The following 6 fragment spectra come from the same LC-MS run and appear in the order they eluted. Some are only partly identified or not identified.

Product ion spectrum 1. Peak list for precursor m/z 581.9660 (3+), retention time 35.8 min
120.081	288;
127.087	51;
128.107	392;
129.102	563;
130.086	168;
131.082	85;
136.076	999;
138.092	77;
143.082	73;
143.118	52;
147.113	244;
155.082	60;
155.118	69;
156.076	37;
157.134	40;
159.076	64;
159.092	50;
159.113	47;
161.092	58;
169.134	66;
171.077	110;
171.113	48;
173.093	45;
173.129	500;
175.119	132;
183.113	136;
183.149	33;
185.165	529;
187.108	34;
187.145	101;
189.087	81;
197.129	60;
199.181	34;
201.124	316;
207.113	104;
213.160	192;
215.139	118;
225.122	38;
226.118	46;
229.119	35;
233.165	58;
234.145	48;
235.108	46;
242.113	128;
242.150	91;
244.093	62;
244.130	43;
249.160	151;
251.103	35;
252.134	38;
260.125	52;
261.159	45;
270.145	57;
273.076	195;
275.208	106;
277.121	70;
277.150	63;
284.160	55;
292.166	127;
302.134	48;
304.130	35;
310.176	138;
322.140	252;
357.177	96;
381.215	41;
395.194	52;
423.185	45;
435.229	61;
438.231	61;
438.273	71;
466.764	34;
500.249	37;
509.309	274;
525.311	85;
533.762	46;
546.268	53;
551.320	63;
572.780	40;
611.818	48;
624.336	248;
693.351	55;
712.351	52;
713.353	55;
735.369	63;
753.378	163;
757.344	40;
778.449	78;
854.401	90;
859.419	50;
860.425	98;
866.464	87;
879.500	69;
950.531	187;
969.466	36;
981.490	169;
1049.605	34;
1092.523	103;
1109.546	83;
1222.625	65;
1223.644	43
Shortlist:
- VTSAYLQDIEN[Deamidated]AYKK (confidence 99%)
Labelled peaks: 129.10: y1-H2O | 130.09: y1-NH3 | 136.08: imm(Y) | 147.11: y1 | 173.13: a2 | 183.11: b2-H2O | 201.12: b2 | 242.11: int TSA-H2O | 260.13: int TSA | 270.15: b3-H2O | 275.21: y2 | 304.13: int SAY-H2O | 322.14: int SAY | 357.18: int LQD | 423.19: int TSAY | 438.27: y3 | 509.31: y4 | 546.27: y9-H2O++ | 611.82: y10++ | 624.34: y5 | 693.35: y11++ | 735.37: y6-H2O | 753.38: y6 | 866.46: y7 | 981.49: y8 | 1092.52: y9-NH3 | 1109.55: y9 | 1222.63: y10

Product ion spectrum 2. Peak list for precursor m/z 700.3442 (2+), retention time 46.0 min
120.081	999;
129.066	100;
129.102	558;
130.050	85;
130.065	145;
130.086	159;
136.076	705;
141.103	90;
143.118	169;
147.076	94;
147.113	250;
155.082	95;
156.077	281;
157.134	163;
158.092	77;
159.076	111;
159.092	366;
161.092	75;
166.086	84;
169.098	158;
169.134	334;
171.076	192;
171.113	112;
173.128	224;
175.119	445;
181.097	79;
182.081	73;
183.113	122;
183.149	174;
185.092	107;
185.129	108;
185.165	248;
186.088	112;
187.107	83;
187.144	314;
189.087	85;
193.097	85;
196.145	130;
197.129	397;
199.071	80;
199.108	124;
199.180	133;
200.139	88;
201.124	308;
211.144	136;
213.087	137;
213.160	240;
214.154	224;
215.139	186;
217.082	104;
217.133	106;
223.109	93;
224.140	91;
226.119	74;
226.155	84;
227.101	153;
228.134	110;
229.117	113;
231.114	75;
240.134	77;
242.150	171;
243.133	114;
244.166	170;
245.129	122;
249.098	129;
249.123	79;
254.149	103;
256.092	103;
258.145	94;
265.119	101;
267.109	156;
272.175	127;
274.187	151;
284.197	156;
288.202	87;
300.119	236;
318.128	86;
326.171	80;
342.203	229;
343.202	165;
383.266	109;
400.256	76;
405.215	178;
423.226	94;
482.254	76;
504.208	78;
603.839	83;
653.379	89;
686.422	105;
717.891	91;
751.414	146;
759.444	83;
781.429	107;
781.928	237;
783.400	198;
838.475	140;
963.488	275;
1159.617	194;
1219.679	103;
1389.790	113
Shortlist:
- TSEWIGTLVEQH (confidence 45%)
- TSEWIGTIVEQH (confidence 15%)
Labelled peaks under the best match: 156.08: y1 | 159.09: imm(W) | 161.09: a2 | 171.08: b2-H2O | 189.09: b2 | 267.11: y2-NH3 | 300.12: b3-H2O | 318.13: b3 | 504.21: b4 | 783.40: y7

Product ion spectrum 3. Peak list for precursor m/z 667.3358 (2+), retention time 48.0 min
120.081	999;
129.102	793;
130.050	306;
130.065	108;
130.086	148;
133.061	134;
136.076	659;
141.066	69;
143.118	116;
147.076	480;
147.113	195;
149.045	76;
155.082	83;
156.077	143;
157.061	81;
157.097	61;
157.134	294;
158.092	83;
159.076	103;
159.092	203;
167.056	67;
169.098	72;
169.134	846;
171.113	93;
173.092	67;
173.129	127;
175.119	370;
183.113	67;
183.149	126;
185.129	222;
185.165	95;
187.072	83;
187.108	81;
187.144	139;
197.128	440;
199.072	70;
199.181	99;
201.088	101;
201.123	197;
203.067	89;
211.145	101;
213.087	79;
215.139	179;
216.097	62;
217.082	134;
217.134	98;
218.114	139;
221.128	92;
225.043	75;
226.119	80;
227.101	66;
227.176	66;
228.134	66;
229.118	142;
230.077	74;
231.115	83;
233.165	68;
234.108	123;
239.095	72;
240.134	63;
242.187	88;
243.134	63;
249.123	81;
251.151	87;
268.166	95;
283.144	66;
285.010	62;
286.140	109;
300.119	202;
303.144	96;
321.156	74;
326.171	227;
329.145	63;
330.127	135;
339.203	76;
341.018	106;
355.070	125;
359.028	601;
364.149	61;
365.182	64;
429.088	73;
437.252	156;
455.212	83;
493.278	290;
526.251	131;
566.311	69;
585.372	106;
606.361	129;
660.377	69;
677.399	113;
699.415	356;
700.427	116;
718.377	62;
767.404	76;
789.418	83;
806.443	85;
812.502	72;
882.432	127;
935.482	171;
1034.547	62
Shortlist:
- SDPVEEAIKFAQ (confidence 99%)
Labelled peaks: 120.08: imm(F) | 130.05: y1-NH3 | 147.08: y1 | 201.09: y2-NH3 | 203.07: b2 | 218.11: y2 | 300.12: b3 | 326.17: int PVE | 330.13: int EEA | 339.20: y6++ | 365.18: y3 | 455.21: int PVEE | 493.28: y4 | 526.25: int PVEEA | 566.31: y10++ | 606.36: y5 | 660.38: y6-NH3 | 677.40: y6 | 789.42: y7-NH3 | 806.44: y7 | 935.48: y8 | 1034.55: y9

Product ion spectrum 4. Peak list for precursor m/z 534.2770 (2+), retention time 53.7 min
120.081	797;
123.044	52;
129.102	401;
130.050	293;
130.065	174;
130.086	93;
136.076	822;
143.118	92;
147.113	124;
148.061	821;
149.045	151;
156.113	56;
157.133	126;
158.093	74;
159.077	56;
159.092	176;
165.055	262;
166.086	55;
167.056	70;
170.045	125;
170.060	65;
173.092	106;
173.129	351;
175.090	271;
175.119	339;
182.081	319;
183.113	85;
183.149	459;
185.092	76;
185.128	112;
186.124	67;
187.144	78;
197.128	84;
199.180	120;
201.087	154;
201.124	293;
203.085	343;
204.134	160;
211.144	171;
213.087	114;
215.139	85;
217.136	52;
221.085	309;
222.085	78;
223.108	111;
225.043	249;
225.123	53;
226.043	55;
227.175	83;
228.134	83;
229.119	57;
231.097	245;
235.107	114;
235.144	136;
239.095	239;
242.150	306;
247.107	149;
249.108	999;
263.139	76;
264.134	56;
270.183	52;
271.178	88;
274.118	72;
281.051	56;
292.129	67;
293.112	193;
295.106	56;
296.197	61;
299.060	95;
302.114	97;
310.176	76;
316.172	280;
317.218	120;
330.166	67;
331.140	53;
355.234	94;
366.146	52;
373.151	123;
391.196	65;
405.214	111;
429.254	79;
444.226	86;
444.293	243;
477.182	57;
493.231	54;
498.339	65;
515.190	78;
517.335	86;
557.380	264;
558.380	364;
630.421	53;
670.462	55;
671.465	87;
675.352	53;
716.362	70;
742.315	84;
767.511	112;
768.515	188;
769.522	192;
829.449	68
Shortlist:
- MAILQYVTE (confidence 98%)
Labelled peaks: 130.05: y1-H2O | 136.08: imm(Y) | 148.06: y1 | 175.09: a2 | 203.09: b2 | 231.10: y2-H2O | 249.11: y2 | 316.17: b3 | 330.17: y3-H2O | 355.23: int ILQ | 391.20: int QYV | 405.21: int LQY | 429.25: b4 | 493.23: y4-H2O

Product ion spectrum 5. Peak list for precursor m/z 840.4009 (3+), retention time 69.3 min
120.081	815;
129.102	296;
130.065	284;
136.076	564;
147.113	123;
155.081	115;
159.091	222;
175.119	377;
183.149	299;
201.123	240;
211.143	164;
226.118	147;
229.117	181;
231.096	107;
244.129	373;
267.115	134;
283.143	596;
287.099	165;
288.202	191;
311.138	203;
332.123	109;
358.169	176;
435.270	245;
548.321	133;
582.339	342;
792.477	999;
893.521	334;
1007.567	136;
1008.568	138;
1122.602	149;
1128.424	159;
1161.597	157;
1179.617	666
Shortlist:
- FYTEDGNWDLVGN[Deamidated]NTPIFFIR (confidence 95%)
Labelled peaks: 120.08: imm(F) | 136.08: imm(Y) | 159.09: imm(W) | 175.12: y1 | 183.15: int PI-CO | 201.12: int DL-CO | 211.14: int PI | 229.12: int DL | 231.10: int TE | 283.14: a2 | 287.10: int DGN | 288.20: y2 | 311.14: b2 | 435.27: y3 | 582.34: y4 | 792.48: y6 | 893.52: y7 | 1007.57: y8 | 1008.57: y8 isotope | 1122.60: y9 | 1128.42: b9 | 1161.60: y10-H2O | 1179.62: y10

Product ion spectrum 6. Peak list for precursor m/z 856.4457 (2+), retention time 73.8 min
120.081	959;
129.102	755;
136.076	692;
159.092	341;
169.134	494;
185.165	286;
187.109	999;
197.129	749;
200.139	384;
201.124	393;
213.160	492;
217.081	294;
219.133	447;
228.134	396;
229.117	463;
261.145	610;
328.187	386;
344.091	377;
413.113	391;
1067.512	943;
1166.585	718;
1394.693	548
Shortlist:
- KSLIDMYSEVLDVLS (confidence 90%)
Labelled peaks: 136.08: imm(Y) | 201.12: y2-H2O | 219.13: y2 | 328.19: int VLD | 1067.51: b9 | 1166.59: b10 | 1394.69: b12

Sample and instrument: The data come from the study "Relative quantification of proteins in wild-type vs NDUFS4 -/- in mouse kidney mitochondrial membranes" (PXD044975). The sample under study is from Mus musculus. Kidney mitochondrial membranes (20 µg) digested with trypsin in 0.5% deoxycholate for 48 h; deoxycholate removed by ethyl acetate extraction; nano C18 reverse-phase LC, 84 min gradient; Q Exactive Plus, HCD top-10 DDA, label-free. Sample details: material: kidney mitochondrial membranes; genotype: wild type; health: healthy; time: age 4-5 weeks. Digestion: trypsin. Method used for fragmentation: HCD.